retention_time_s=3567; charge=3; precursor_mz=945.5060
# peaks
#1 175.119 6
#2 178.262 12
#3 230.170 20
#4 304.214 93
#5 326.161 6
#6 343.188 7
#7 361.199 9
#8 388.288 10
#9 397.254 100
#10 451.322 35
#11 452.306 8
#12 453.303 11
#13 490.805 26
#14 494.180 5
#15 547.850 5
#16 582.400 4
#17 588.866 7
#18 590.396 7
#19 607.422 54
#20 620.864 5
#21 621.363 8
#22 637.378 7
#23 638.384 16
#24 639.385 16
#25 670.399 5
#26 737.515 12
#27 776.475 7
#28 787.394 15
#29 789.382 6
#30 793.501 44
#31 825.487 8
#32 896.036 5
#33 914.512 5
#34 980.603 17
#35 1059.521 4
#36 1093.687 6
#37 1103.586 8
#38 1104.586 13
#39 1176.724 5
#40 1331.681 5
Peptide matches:
- (+304.21)-K(+304.21)GADIM(+15.99)YTGTLDC(+47.98)WRK(+304.21) [likely, 65%]
- (+304.21)-K(+304.21)GADIM(+15.99)YTGTLC(+47.98)DWRK(+304.21) [long shot, 25%]
These differ by one swap of neighbours.
Ions assigned (top candidate):
m/z 304.214: y2++
m/z 343.188: internal-WR
m/z 397.254: y3++
m/z 451.322: y1+
m/z 490.805: b4++
m/z 494.180: internal-C(+47.98)WR
m/z 590.396: y2-NH3+
m/z 607.422: y2+
m/z 620.864: b6++
m/z 737.515: b1+
m/z 776.475: y3-NH3+
m/z 789.382: y10-NH3++
m/z 793.501: y3+
m/z 980.603: b4+
m/z 1059.521: y5+
m/z 1093.687: b5+
m/z 1176.724: b6-CH4SO+

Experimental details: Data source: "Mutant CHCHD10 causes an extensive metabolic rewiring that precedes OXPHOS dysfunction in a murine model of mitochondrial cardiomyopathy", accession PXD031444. Derived from Mus musculus. Sample conditions: material: heart. Proteins were proteolysed with trypsin. These are HCD spectra acquired on Orbitrap Fusion Lumos.